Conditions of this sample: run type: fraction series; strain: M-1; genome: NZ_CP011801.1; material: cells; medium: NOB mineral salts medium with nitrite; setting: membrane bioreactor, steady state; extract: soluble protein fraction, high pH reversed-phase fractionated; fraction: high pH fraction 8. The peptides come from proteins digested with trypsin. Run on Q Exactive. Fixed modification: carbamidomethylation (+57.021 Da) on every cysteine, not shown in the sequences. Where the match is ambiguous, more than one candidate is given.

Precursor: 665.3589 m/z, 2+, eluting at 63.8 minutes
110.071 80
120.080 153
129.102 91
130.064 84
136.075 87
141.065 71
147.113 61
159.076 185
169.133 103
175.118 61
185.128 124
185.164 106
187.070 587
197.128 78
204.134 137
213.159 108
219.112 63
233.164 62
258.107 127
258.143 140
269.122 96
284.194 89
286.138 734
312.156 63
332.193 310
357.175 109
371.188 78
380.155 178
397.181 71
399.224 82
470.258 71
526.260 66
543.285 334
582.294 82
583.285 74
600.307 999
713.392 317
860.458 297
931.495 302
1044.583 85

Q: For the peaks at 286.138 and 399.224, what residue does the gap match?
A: The residue matching the gap of 113.086 is leucine or isoleucine (L/I), residue mass 113.084.

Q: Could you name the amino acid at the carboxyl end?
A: Lysine, symbol K.

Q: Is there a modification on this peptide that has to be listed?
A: The answer is no.

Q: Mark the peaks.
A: 147.113 -> y1 +K, 204.134 -> y2 +G, 332.193 -> y4 +GA, 543.285 -> y6 +PN, 600.307 -> y7 +G, 713.392 -> y8 +L, 860.458 -> y9 +F, 931.495 -> y10 +A, 1044.583 -> y11 +L, 187.070 -> b2 +GE, 286.138 -> b3 +V, 399.224 -> b4 +L, 470.258 -> b5 +A, 129.102 -> y1-H2O, 526.260 -> y6-NH3, 583.285 -> y7-NH3, 159.076 -> a2, 258.143 -> a3, 185.128 -> internal LA, 185.164 -> internal VL-CO, 213.159 -> internal VL, 219.112 -> internal AF, 269.122 -> internal GPN, 284.194 -> internal VLA, 397.181 -> internal PNGAG, 120.080 -> imm. F

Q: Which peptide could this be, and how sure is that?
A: GEVLAFLGPNGAGK (prob. 99%)

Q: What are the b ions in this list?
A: b2, b3, b4 and b5.

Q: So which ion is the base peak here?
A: The peak at m/z 600.307 comes from y7, that is, the last 7 residues (GPNGAGK), charge 1+.